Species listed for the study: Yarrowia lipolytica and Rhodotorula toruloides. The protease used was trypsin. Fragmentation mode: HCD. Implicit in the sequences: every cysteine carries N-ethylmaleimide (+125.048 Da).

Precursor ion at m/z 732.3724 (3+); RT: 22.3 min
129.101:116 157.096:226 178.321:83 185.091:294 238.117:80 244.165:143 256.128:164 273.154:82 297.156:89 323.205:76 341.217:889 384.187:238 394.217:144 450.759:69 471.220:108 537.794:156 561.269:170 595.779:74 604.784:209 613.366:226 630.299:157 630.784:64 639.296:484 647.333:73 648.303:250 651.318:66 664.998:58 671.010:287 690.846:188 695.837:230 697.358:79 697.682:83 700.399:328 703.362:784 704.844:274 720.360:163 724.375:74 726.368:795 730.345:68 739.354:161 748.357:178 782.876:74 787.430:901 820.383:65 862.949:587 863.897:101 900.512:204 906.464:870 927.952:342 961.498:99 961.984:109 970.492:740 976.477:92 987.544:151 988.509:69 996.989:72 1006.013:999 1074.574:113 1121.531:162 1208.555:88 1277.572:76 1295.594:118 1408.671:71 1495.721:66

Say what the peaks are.
y1-H2O (129.101); a2 (157.096); b2 (185.091); b3-H2O (238.117); y2 (244.165); b3 (256.128); GSK internal (273.154); PAQ internal (297.156); y3-H2O (323.205); y3 (341.217); b4 (384.187); y8^2 (394.217); y9^2 (450.759); b5 (471.220); y11^2 (537.794); b12^2 (561.269); b13-H2O^2 (595.779); b13^2 (604.784); y6 (613.366); b14-H2O^2 (639.296); y20^3 (647.333); b14^2 (648.303); y21^3 (671.010); b15-H2O^2 (695.837); y7 (700.399); y22^3 (703.362); b15^2 (704.844); b7 (724.375); precursor-H2O^3 (726.368); b16-H2O^2 (739.354); b16^2 (748.357); b17-H2O^2 (782.876); y8 (787.430); b18^2 (820.383); y18^2 (862.949); b19^2 (863.897); y9 (900.512); y19^2 (906.464); b20^2 (927.952); y20-H2O^2 (961.498); y20-NH3^2 (961.984); y20^2 (970.492); b21^2 (976.477); y10 (987.544); y21^2 (1006.013); y11 (1074.574); b12 (1121.531); b13 (1208.555); b14-H2O (1277.572); b14 (1295.594); b15 (1408.671); b16 (1495.721)

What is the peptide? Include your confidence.
SPAQSPRPDGGASSLSSGSKPPK
Confidence: firm, 99%